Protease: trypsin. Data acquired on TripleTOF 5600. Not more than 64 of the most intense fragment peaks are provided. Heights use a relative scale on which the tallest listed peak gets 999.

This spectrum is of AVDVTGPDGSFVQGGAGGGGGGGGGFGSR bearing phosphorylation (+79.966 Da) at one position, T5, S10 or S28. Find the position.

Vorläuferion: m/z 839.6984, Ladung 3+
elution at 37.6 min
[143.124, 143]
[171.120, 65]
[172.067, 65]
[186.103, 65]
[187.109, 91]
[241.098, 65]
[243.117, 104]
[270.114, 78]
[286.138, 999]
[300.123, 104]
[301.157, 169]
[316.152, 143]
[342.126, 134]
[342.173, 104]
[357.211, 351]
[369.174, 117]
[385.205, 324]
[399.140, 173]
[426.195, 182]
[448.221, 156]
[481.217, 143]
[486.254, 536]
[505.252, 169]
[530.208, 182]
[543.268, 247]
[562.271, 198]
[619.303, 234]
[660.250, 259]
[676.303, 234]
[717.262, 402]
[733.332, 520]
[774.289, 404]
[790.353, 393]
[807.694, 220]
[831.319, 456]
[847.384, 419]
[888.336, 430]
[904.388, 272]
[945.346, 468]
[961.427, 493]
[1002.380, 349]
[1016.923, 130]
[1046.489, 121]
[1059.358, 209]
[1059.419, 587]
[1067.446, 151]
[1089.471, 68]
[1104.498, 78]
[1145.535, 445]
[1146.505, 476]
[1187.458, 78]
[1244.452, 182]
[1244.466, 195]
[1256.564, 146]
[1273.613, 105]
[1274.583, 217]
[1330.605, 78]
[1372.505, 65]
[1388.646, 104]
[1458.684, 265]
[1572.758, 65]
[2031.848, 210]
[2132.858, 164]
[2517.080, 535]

S28 accounts for y9 at 831.319, y11 at 945.346 and y13 at 1059.419, which S10 cannot do. With the modification on S28 there is a fit to b5 at 486.254, y11 at 945.346 and y13 at 1059.419; with it on T5 there is not. Assigned site S28: AVDVTGPDGSFVQGGAGGGGGGGGGFGS[Phospho]R.

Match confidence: almost certain, 99%
What each peak is:
mz,ion
286.138,b3
301.157,y3-H3PO4
316.152,internal DVT
357.211,a4
385.205,b4
399.140,y3
481.217,y13-H3PO4++
486.254,b5
505.252,y5-H3PO4
530.208,y13++
543.268,b6
562.271,y6-H3PO4
619.303,y7-H3PO4
660.250,y6
676.303,y8-H3PO4
717.262,y7
733.332,y9-H3PO4
774.289,y8
790.353,y10-H3PO4
831.319,y9
847.384,y11-H3PO4
888.336,y10
904.388,y12-H3PO4
945.346,y11
961.427,y13-H3PO4
1002.380,y12
1046.489,b11
1059.419,y13
1089.471,y15-H3PO4
1145.535,b12
1146.505,y16-H3PO4
1187.458,y15
1244.466,y16
1256.564,b13-NH3
1273.613,b13
1274.583,y17-H3PO4
1330.605,b14
1458.684,b16
1572.758,b18
2031.848,y24
2132.858,y25
2517.080,precursor